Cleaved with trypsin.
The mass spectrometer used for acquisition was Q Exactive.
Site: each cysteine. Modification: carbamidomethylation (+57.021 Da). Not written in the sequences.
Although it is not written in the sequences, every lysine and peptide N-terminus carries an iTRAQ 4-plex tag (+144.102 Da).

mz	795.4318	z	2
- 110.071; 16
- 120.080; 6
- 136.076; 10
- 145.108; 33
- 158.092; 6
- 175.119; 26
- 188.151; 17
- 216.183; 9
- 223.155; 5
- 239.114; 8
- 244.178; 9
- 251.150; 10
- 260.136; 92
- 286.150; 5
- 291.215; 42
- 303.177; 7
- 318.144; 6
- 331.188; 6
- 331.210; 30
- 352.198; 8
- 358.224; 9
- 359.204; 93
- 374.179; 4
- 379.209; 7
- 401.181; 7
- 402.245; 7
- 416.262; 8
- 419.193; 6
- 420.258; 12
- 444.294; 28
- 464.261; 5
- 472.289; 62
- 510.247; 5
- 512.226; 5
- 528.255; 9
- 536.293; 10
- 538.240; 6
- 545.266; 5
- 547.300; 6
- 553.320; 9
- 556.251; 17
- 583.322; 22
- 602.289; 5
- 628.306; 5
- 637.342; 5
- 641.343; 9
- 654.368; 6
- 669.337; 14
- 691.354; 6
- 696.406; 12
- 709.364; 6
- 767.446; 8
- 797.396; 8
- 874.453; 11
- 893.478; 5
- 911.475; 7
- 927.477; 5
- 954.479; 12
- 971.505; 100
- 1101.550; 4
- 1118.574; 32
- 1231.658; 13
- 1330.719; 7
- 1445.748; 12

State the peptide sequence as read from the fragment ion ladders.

The precursor's neutral mass is 1588.849 Da, given m/z 795.4318 and charge 2+.

Reading the y ions from the C-terminus, with water plus a proton (19.018) as the start:
y1 175.119: +156.101 = R
y2 303.177: +128.058 = Q
y3 416.262: +113.085 = L/I
y4 553.320: +137.058 = H
y5 654.368: +101.048 = T
y7 874.453: +220.085 = a mass that would fit G + Y
y8 971.505: +97.052 = P
y9 1118.574: +147.069 = F
y10 1231.658: +113.084 = L/I
y11 1330.719: +99.061 = V
Last y -> MH+ (whole peptide): 259.14 = D with the terminal +144.10

The b-ion series, read from the N-terminus, with a start of 1.007 (one proton):
b1 260.136: +259.129 = D with the terminal +144.10
b2 359.204: +99.068 = V
b3 472.289: +113.085 = L/I

Reading, N- to C-terminus: DVLFP{220.085}THLQR (unresolved stretches are given as masses). L stands for leucine or isoleucine, which have the same mass.

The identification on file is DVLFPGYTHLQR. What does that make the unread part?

Gap 220.085 -> GY (220.085)
The peptide's calculated mass is 1588.848 Da.

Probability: 0.99
Ions assigned: 110.071 is imm(H), 120.080 is imm(F), 136.076 is imm(Y), 145.108 is cleaved tag, 158.092 is y1-NH3, 175.119 is y1, 223.155 is int HL-CO, 239.114 is int TH, 251.150 is int HL, 260.136 is b1, 286.150 is y2-NH3, 303.177 is y2, 318.144 is int PGY, 331.210 is a2, 352.198 is int THL, 359.204 is b2, 379.209 is int HLQ, 416.262 is y3, 419.193 is int PGYT, 444.294 is a3, 472.289 is b3, 536.293 is y4-NH3, 553.320 is y4, 556.251 is int PGYTH, 637.342 is y5-NH3, 654.368 is y5, 669.337 is int PGYTHL, 874.453 is y7, 954.479 is y8-NH3, 971.505 is y8, 1101.550 is y9-NH3, 1118.574 is y9, 1231.658 is y10, 1330.719 is y11